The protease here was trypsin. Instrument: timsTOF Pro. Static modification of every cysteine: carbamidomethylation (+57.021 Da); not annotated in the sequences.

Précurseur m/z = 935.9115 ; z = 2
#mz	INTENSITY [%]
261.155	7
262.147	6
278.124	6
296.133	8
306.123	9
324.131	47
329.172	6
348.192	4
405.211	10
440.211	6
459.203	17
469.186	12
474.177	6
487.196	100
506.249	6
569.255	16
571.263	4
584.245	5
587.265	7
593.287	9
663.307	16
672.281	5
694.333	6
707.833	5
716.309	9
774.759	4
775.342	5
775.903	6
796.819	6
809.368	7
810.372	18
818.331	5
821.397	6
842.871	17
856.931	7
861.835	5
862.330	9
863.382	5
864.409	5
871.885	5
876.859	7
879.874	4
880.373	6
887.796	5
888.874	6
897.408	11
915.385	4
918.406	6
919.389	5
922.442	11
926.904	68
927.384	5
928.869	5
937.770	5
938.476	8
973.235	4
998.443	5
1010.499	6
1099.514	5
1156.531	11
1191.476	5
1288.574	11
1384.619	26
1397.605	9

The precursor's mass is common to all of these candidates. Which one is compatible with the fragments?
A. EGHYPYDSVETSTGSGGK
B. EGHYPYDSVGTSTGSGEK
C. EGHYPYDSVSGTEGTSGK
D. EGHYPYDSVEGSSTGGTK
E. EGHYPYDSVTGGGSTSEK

A, that is, EGHYPYDSVETSTGSGGK. Matched fragment ions of the b and y series: 13 for A, 7 for B, 7 for C, 8 for D and 7 for E.

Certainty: confident, 99%
Fragment assignments: 261.155 = y3; 348.192 = y4; 405.211 = y5; 506.249 = y6; 593.287 = y7; 694.333 = y8; 922.442 = y10; 1384.619 = y14; 842.871 = y16++; 324.131 = b3; 487.196 = b4; 584.245 = b5; 862.330 = b7; 306.123 = b3-H2O; 469.186 = b4-H2O; 796.819 = b15-H2O++; 296.133 = a3; 926.904 = precursor-H2O++; 927.384 = precursor-NH3++